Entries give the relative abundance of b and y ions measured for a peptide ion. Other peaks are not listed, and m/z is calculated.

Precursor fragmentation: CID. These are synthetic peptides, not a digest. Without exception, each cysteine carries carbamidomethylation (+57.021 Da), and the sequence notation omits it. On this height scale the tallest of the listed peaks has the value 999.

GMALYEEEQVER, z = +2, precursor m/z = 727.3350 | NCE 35
ion at 1279.551, 270 "b11+";
ion at 1265.601, 33 "y10+";
ion at 1194.564, 138 "y9+";
ion at 1150.509, 303 "b10+";
ion at 1081.480, 999 "y8+";
ion at 1051.440, 237 "b9+";
ion at 923.382, 211 "b8+";
ion at 918.416, 868 "y7+";
ion at 794.339, 136 "b7+";
ion at 789.374, 439 "y6+";
ion at 698.824, 63 "y11++";
ion at 665.296, 231 "b6+";
ion at 660.331, 368 "y5+";
ion at 633.304, 308 "y10++";
ion at 597.786, 165 "y9++";
ion at 541.243, 60 "y8++";
ion at 536.254, 284 "b5+";
ion at 531.289, 248 "y4+";
ion at 403.230, 293 "y3+";
ion at 395.190, 11 "y6++";
ion at 373.190, 205 "b4+";
ion at 304.162, 242 "y2+";
ion at 260.106, 205 "b3+"

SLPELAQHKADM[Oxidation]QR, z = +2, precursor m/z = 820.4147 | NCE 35
ion at 1465.710, 23 "b13+";
ion at 1439.706, 20 "y12+";
ion at 1342.653, 9 "y11+";
ion at 1337.652, 9 "b12+";
ion at 1213.611, 28 "y10+";
ion at 1190.616, 265 "b11+";
ion at 1100.527, 115 "y9+";
ion at 1075.589, 32 "b10+";
ion at 1029.489, 95 "y8+";
ion at 1004.552, 133 "b9+";
ion at 901.431, 209 "y7+";
ion at 876.457, 90 "b8+";
ion at 776.899, 33 "y13++";
ion at 764.372, 150 "y6+";
ion at 739.398, 25 "b7+";
ion at 733.359, 4 "b13++";
ion at 720.357, 999 "y12++";
ion at 636.277, 201 "y5+";
ion at 611.340, 34 "b6+";
ion at 607.309, 135 "y10++";
ion at 565.240, 61 "y4+";
ion at 550.767, 21 "y9++";
ion at 540.303, 31 "b5+";
ion at 538.298, 3 "b10++";
ion at 515.248, 7 "y8++";
ion at 451.219, 30 "y7++";
ion at 450.213, 175 "y3+";
ion at 427.219, 14 "b4+";
ion at 303.178, 15 "y2+"

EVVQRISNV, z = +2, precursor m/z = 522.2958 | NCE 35
ion at 926.505, 59 "b8+";
ion at 914.542, 10 "y8+";
ion at 815.473, 633 "y7+";
ion at 812.462, 357 "b7+";
ion at 725.430, 548 "b6+";
ion at 716.405, 801 "y6+";
ion at 612.346, 361 "b5+";
ion at 588.346, 999 "y5+";
ion at 463.756, 971 "b8++";
ion at 456.245, 275 "b4+";
ion at 432.245, 687 "y4+";
ion at 408.240, 736 "y7++";
ion at 406.735, 40 "b7++";
ion at 363.219, 7 "b6++";
ion at 358.706, 157 "y6++";
ion at 328.187, 161 "b3+";
ion at 319.161, 809 "y3+";
ion at 232.129, 358 "y2+";
ion at 229.118, 310 "b2+"

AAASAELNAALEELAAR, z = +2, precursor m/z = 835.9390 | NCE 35
ion at 1528.797, 4 "y15+";
ion at 1496.759, 124 "b16+";
ion at 1457.759, 45 "y14+";
ion at 1425.722, 280 "b15+";
ion at 1370.727, 83 "y13+";
ion at 1354.685, 274 "b14+";
ion at 1299.690, 307 "y12+";
ion at 1241.601, 135 "b13+";
ion at 1170.648, 493 "y11+";
ion at 1112.558, 202 "b12+";
ion at 1057.564, 999 "y10+";
ion at 983.516, 257 "b11+";
ion at 943.521, 529 "y9+";
ion at 872.484, 918 "y8+";
ion at 870.432, 213 "b10+";
ion at 801.446, 633 "y7+";
ion at 800.420, 134 "y16++";
ion at 799.394, 391 "b9+";
ion at 764.902, 110 "y15++";
ion at 729.383, 226 "y14++";
ion at 728.357, 175 "b8+";
ion at 688.362, 643 "y6+";
ion at 650.349, 20 "y12++";
ion at 614.314, 213 "b7+";
ion at 585.828, 26 "y11++";
ion at 559.320, 382 "y5+";
ion at 529.285, 6 "y10++";
ion at 501.230, 102 "b6+";
ion at 472.264, 28 "y9++";
ion at 430.277, 183 "y4+";
ion at 372.188, 42 "b5+";
ion at 317.193, 225 "y3+";
ion at 301.151, 19 "b4+";
ion at 246.156, 100 "y2+"

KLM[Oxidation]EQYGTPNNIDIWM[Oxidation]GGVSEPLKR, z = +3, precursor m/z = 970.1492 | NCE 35
ion at 1966.904, 10 "b16+";
ion at 1941.985, 3 "y17+";
ion at 1844.932, 3 "y16+";
ion at 1819.868, 26 "b15+";
ion at 1730.889, 6 "y15+";
ion at 1633.789, 113 "b14+";
ion at 1616.846, 23 "y14+";
ion at 1520.705, 158 "b13+";
ion at 1503.762, 164 "y13+";
ion at 1405.678, 78 "b12+";
ion at 1390.673, 136 "y24++";
ion at 1388.735, 96 "y12+";
ion at 1367.664, 23 "b24++";
ion at 1334.131, 133 "y23++";
ion at 1303.617, 33 "b23++";
ion at 1292.594, 52 "b11+";
ion at 1275.651, 370 "y11+";
ion at 1260.613, 151 "y22++";
ion at 1247.075, 14 "b22++";
ion at 1198.548, 51 "b21++";
ion at 1196.092, 69 "y21++";
ion at 1178.551, 83 "b10+";
ion at 1134.027, 34 "b20++";
ion at 1132.062, 380 "y20++";
ion at 1090.511, 206 "b19++";
ion at 1089.572, 294 "y10+";
ion at 1064.508, 21 "b9+";
ion at 1050.531, 393 "y19++";
ion at 1022.020, 132 "y18++";
ion at 1012.466, 25 "b17++";
ion at 983.956, 32 "b16++";
ion at 971.496, 19 "y17++";
ion at 942.537, 999 "y9+";
ion at 910.438, 125 "b15++";
ion at 885.515, 267 "y8+";
ion at 866.408, 101 "b7+";
ion at 865.948, 101 "y15++";
ion at 828.494, 131 "y7+";
ion at 817.398, 67 "b14++";
ion at 809.386, 224 "b6+";
ion at 760.856, 52 "b13++";
ion at 752.385, 182 "y13++";
ion at 729.425, 463 "y6+";
ion at 703.343, 93 "b12++";
ion at 694.871, 289 "y12++";
ion at 646.323, 80 "b5+";
ion at 642.393, 110 "y5+";
ion at 638.329, 260 "y11++";
ion at 545.290, 51 "y10++";
ion at 518.264, 68 "b4+";
ion at 513.351, 458 "y4+";
ion at 484.231, 9 "b8++";
ion at 471.772, 94 "y9++";
ion at 443.261, 13 "y8++";
ion at 416.298, 7 "y3+";
ion at 405.197, 28 "b6++";
ion at 389.222, 22 "b3+";
ion at 365.216, 4 "y6++";
ion at 321.700, 3 "y5++";
ion at 303.214, 8 "y2+"

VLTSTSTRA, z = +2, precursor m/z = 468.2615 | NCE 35
ion at 846.468, 5 "b8+";
ion at 836.447, 15 "y8+";
ion at 723.363, 999 "y7+";
ion at 690.367, 11 "b7+";
ion at 622.315, 202 "y6+";
ion at 589.319, 20 "b6+";
ion at 535.283, 125 "y5+";
ion at 502.287, 67 "b5+";
ion at 434.236, 199 "y4+";
ion at 423.738, 340 "b8++";
ion at 418.727, 29 "y8++";
ion at 401.239, 44 "b4+";
ion at 362.185, 107 "y7++";
ion at 347.204, 65 "y3+";
ion at 314.207, 150 "b3+";
ion at 311.661, 1 "y6++";
ion at 268.145, 4 "y5++";
ion at 246.156, 23 "y2+";
ion at 213.160, 357 "b2+"

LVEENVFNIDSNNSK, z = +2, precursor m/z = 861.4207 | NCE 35
ion at 1608.750, 1 "y14+";
ion at 1575.729, 25 "b14+";
ion at 1509.682, 71 "y13+";
ion at 1488.697, 31 "b13+";
ion at 1380.639, 90 "y12+";
ion at 1374.654, 26 "b12+";
ion at 1260.611, 34 "b11+";
ion at 1251.596, 194 "y11+";
ion at 1173.579, 133 "b10+";
ion at 1137.553, 184 "y10+";
ion at 1058.552, 308 "b9+";
ion at 1038.485, 999 "y9+";
ion at 945.468, 75 "b8+";
ion at 891.417, 461 "y8+";
ion at 831.425, 145 "b7+";
ion at 804.879, 24 "y14++";
ion at 777.374, 203 "y7+";
ion at 755.344, 154 "y13++";
ion at 690.823, 7 "y12++";
ion at 684.356, 249 "b6+";
ion at 664.290, 565 "y6+";
ion at 626.302, 4 "y11++";
ion at 585.288, 76 "b5+";
ion at 569.280, 8 "y10++";
ion at 549.263, 175 "y5+";
ion at 519.746, 4 "y9++";
ion at 471.245, 53 "b4+";
ion at 462.231, 42 "y4+";
ion at 446.212, 1 "y8++";
ion at 348.188, 22 "y3+";
ion at 342.202, 27 "b3+"

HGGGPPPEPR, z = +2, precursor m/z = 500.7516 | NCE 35
ion at 863.437, 451 "y9+";
ion at 826.384, 6 "b9+";
ion at 806.416, 461 "y8+";
ion at 749.394, 163 "y7+";
ion at 729.331, 999 "b8+";
ion at 692.373, 269 "y6+";
ion at 600.289, 10 "b7+";
ion at 595.320, 86 "y5+";
ion at 503.236, 1 "b6+";
ion at 432.222, 13 "y9++";
ion at 406.183, 41 "b5+";
ion at 403.711, 2 "y8++";
ion at 401.214, 5 "y3+";
ion at 375.201, 7 "y7++";
ion at 365.169, 1 "b8++";
ion at 346.690, 31 "y6++";
ion at 309.131, 151 "b4+";
ion at 300.648, 1 "b7++";
ion at 298.164, 3 "y5++";
ion at 272.172, 896 "y2+";
ion at 252.122, 35 "b6++";
ion at 252.109, 35 "b3+";
ion at 195.088, 220 "b2+";
ion at 175.119, 63 "y1+"

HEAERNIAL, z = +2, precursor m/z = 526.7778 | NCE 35
ion at 921.454, 17 "b8+";
ion at 915.489, 158 "y8+";
ion at 850.417, 26 "b7+";
ion at 786.447, 377 "y7+";
ion at 737.333, 23 "b6+";
ion at 715.410, 50 "y6+";
ion at 623.290, 11 "b5+";
ion at 586.367, 35 "y5+";
ion at 467.188, 19 "b4+";
ion at 461.230, 999 "b8++";
ion at 458.248, 2 "y8++";
ion at 430.266, 7 "y4+";
ion at 425.712, 396 "b7++";
ion at 393.727, 6 "y7++";
ion at 369.170, 101 "b6++";
ion at 358.208, 1 "y6++";
ion at 338.146, 13 "b3+";
ion at 316.223, 3 "y3+";
ion at 312.148, 6 "b5++";
ion at 267.109, 157 "b2+";
ion at 234.098, 1 "b4++";
ion at 203.139, 18 "y2+"

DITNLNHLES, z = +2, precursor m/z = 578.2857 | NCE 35
ion at 1050.521, 92 "b9+";
ion at 1040.537, 1 "y9+";
ion at 927.453, 115 "y8+";
ion at 921.479, 70 "b8+";
ion at 826.405, 51 "y7+";
ion at 808.395, 26 "b7+";
ion at 712.362, 29 "y6+";
ion at 671.336, 24 "b6+";
ion at 599.278, 55 "y5+";
ion at 557.293, 98 "b5+";
ion at 525.764, 999 "b9++";
ion at 520.772, 148 "y9++";
ion at 485.235, 40 "y4+";
ion at 464.230, 82 "y8++";
ion at 461.243, 28 "b8++";
ion at 444.209, 23 "b4+";
ion at 413.706, 5 "y7++";
ion at 348.177, 11 "y3+";
ion at 330.166, 28 "b3+";
ion at 300.143, 13 "y5++";
ion at 235.092, 17 "y2+";
ion at 229.118, 45 "b2+"